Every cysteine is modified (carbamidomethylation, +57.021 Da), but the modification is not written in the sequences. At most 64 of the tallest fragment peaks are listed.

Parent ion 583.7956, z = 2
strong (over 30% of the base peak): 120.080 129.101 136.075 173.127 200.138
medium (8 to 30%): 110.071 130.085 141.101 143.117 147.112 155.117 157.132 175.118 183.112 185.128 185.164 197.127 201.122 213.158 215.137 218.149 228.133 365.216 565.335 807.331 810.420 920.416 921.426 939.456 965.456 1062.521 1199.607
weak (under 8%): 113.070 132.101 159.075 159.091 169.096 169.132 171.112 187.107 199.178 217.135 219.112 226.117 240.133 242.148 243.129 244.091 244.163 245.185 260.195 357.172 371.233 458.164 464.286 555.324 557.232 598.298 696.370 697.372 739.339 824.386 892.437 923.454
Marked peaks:
147.112	y(1) +K
218.149	y(2) +A
365.216	y(3) +F
464.286	y(4) +V
565.335	y(5) +T
696.370	y(6) +M
810.420	y(7) +N
939.456	y(8) +E
228.133	b(2) +NI
357.172	b(3) +E
129.101	y(1)-H2O
130.085	y(1)-NH3
201.122	y(2)-NH3
200.138	a(2)
120.080	imm F
Proposed peptide: NIENMTVFAK
Posterior probability: 99%
Next best: none
Modified residues: none
Formula: C51H83N13O16S
Precursor error: -3.0 ppm
Matched intensity: 42%
Cleavages seen: 8 of 9
Cleavage: one end was not made by the enzyme

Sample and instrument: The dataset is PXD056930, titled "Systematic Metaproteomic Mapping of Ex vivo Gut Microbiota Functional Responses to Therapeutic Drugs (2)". The study tests how 312 therapeutic compounds affect the metaproteomes of six ex vivo cultured human gut microbiota, looking at functional redundancy and antimicrobial resistance proteins. This deposit holds two label-free runs from the drug-screen plates. Ex vivo fecal microbiota cultured with drugs; proteins trypsin-digested; label-free nanoLC-MS/MS on C18 tip column, 1 h gradient, Orbitrap Exploris 480, DDA top-15 HCD. Conditions of this sample: organism: human gut metagenome; material: feces (ex vivo cultured gut microbiota). Peptides were produced with trypsin as the protease. Instrument: Orbitrap Exploris 480 (fragmentation by HCD).